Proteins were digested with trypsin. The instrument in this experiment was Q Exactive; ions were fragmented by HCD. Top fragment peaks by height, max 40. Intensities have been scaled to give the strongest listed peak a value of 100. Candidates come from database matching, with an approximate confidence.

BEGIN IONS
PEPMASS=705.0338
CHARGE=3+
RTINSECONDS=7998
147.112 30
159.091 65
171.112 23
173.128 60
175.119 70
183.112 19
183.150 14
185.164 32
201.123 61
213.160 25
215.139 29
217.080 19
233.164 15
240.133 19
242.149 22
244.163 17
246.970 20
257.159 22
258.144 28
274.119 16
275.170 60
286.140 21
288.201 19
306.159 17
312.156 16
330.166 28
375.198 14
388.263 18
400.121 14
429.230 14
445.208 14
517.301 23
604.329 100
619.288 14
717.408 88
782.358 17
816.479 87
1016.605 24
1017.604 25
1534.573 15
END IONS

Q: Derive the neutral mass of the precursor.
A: M = (m/z − 1.00728) × 3 = 2112.080 Da.

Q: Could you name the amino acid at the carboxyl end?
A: Lysine, K.

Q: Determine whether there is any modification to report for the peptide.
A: No, nothing to report.

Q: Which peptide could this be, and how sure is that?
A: VADWFYDSISIVLSEIQK - 99%

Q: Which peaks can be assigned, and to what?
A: 147.112 = y1; 159.091 = imm. W; 171.112 = b2; 173.128 = internal SI-CO; 183.112 = internal SI-H2O; 185.164 = internal IV-CO; 201.123 = internal SI; 213.160 = internal IV; 217.080 = internal SE; 242.149 = internal IQ; 257.159 = y2-H2O; 258.144 = a3; 275.170 = y2; 286.140 = b3; 312.156 = internal LSE-H2O; 330.166 = internal LSE; 388.263 = y3; 517.301 = y4; 604.329 = y5; 619.288 = b5; 717.408 = y6; 782.358 = b6; 816.479 = y7; 1016.605 = y9; 1017.604 = y9 isotope